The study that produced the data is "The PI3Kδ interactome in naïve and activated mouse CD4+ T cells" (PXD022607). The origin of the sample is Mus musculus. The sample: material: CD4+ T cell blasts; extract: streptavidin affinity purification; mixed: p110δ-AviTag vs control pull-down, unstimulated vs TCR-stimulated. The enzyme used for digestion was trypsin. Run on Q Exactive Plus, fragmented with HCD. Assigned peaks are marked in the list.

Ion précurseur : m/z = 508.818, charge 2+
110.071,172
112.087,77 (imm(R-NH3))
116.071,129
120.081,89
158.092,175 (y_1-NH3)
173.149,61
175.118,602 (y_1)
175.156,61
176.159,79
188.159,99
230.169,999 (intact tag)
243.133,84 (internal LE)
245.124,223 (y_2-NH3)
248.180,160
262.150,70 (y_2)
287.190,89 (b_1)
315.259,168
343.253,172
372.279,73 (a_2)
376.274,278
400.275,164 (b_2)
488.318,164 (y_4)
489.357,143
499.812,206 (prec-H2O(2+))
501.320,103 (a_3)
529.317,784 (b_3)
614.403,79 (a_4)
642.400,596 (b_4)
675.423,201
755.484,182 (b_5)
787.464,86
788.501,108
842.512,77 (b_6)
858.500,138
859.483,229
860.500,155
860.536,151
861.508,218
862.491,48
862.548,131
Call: (+229.16)-GLEIISR [95%]
Modified residues: a TMT 6/10/11-plex tag on the N-terminus
Monoisotopic mass: 1015.6229 Da
Explained intensity: 61%
Backbone bonds with an ion: 6 of 6
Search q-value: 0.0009